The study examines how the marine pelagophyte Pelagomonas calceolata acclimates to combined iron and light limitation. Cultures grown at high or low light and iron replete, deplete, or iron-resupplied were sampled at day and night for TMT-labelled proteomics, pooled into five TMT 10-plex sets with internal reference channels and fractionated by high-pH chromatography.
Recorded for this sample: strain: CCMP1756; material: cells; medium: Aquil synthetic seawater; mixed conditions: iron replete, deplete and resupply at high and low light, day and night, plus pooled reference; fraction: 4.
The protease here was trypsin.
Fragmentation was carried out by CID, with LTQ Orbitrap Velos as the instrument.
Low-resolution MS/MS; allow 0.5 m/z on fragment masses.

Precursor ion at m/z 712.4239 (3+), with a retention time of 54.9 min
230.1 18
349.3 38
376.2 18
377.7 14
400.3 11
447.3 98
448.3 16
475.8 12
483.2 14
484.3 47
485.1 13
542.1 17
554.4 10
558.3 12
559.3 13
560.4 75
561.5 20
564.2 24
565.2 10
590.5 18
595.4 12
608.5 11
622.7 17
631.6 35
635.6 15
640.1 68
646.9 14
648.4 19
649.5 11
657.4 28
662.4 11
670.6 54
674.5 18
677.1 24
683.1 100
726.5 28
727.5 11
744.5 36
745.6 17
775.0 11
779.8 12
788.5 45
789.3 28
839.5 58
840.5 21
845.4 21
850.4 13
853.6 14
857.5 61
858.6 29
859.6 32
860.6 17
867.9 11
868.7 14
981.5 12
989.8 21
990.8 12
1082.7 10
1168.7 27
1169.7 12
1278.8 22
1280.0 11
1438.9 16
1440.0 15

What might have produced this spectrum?
[TMT6plex]-AVTGVSLPVDNGVHLK[TMT6plex]A (99%)

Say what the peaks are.
b16+++: 683.1
y2: 447.3
y3: 560.4
y10++: 640.1
b7: 857.5
b7-H2O: 839.5
b12++: 670.6
y7++: 484.3
b14++: 788.5
y4++: 349.3
b6: 744.5
y15-H2O++: 859.6
b7 isotope: 858.6
b5: 657.4
b6-H2O: 726.5
b10: 1168.7
y10: 1278.8
b7-H2O isotope: 840.5
y3 isotope: 561.5
y8++: 542.1
b6 isotope: 745.6
y2 isotope: 448.3
b13: 1438.9
b13 isotope: 1440.0
y6: 853.6
y15++: 868.7
b4: 558.3
b10 isotope: 1169.7
b2: 400.3
b6-H2O isotope: 727.5
y10 isotope: 1280.0
y8: 1082.7

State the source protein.
BART domain-containing protein (PECAL_5P21840, A0A8J2SW85), residues 452 to 468.

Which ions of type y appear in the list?
y2, y3, y4, y6, y7, y8, y10 and y15.

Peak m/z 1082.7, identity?
m/z 1082.7 is y8: the last 8 residues (DNGVHLKA), charge 1+.